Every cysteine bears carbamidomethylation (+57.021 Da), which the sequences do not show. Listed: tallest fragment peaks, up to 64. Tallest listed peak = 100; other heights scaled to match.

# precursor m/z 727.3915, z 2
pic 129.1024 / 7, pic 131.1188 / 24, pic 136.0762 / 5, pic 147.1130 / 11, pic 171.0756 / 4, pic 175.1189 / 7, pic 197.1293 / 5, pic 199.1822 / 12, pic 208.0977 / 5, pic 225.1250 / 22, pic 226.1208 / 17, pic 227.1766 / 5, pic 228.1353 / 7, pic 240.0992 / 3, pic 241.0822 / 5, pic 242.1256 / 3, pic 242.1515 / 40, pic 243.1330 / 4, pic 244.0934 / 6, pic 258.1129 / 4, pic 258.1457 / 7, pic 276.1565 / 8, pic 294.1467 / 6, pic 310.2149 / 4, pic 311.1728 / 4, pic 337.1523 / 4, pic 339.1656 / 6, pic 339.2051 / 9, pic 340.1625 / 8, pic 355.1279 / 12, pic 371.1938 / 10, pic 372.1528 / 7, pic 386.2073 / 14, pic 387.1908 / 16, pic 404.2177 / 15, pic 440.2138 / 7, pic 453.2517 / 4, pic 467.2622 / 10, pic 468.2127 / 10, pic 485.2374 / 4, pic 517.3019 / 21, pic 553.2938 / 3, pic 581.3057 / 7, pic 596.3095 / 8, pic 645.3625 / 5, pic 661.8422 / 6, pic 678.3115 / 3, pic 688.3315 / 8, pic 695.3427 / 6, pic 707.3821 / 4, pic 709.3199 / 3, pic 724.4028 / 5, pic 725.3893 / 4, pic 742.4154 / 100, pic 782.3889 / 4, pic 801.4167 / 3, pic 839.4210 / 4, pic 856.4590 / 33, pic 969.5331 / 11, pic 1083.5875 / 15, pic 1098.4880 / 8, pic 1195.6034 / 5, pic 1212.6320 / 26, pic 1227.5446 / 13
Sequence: LQENLNPQIQEK (high)
Molecular formula: C62H104N18O22
Calculated mass: 1452.7573 Da
Bonds covered: 10 of 11
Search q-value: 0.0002
Neutral mass: 1452.768 Da
Stretches of unproven order: L1-Q2
Peak annotations: 742.42 (y6) | 242.15 (b2) | 856.46 (y7) | 1212.63 (y10) | 225.13 (b2-NH3) | 517.30 (y4) | 226.12 (int(PQ)) | 387.19 (y3-NH3) | 404.22 (y3) | 1083.59 (y9) | 386.21 (y3-H2O) | 969.53 (y8) | 147.11 (y1) | 468.21 (b4-NH3) | 467.26 (int(PQIQ)) | 371.19 (b3) | 339.21 (int(PQI)) | 596.31 (int(PQIQE)) | 340.16 (int(NPQ)) | 276.16 (y2) | 129.10 (y1-H2O) | 228.14 (int(NL)) | 258.15 (y2-H2O) | 372.15 (int(QEN)) | 244.09 (int(EN)) | 661.84 (y11-H2O++) | 695.34 (b6-NH3) | 645.36 (y5) | 1195.60 (y10-NH3) | 724.40 (y6-H2O) | 725.39 (y6-NH3) | 258.11 (int(QE)) | 485.24 (b4) | 453.25 (int(LNPQ)) | 240.10 (int(QE-H2O))

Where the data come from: Digested with trypsin. Run on Orbitrap Fusion Lumos, fragmented with HCD.